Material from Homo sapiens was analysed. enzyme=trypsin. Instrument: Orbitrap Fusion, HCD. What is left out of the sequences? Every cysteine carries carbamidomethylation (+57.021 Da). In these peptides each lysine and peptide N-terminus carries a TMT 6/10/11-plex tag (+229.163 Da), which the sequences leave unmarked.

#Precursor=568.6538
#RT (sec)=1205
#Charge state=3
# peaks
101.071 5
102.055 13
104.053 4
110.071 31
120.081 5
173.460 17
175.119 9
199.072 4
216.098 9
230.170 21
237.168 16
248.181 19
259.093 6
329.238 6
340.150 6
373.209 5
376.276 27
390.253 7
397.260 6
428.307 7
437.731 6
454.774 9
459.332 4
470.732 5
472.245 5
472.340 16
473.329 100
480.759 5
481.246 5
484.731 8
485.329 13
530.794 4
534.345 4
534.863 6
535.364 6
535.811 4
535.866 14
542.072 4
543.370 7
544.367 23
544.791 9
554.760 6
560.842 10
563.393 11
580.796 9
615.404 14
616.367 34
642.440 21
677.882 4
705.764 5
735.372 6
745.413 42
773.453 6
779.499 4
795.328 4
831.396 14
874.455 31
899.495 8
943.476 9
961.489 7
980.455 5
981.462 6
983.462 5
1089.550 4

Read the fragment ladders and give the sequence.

The precursor ion at m/z 568.6538 carries charge 3+, so its neutral mass is 1702.940 Da.

Take water plus a proton (19.018) as the start and read the y series from the C-terminus:
y1 376.276: +357.258 = K(+229.16)
y2 473.329: +97.053 = P
y3 544.367: +71.038 = A
y4 615.404: +71.037 = A
Interval from the last y ion to the full peptide (MH+): 1088.54 = a stretch that the mass alone does not identify

b ions, from the N-terminus, starting at a proton (1.007):
b1 329.238: +328.231 = V with the terminal +229.16
b2 428.307: +99.069 = V
b3 485.329: +57.022 = G
b4 616.367: +131.038 = M
b5 745.413: +129.046 = E
b6 874.455: +129.042 = E
b7 961.489: +87.034 = S
b8 1089.550: +128.061 = Q

Spectrum assigned to VVGMEESQAAPK (calc. 1702.933 Da).

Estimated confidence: 99%
Labelled peaks: 376.28 y_1 | 473.33 y_2 | 237.17 y_2^2 | 544.37 y_3 | 615.40 y_4 | 544.79 y_8^2 | 329.24 b_1 | 428.31 b_2 | 485.33 b_3 | 616.37 b_4 | 745.41 b_5 | 874.46 b_6 | 961.49 b_7 | 1089.55 b_8 | 943.48 b_7-H2O | 216.10 internal SQ | 259.09 internal EE | 101.07 immonium Q | 102.06 immonium E | 104.05 immonium M | 230.17 intact tag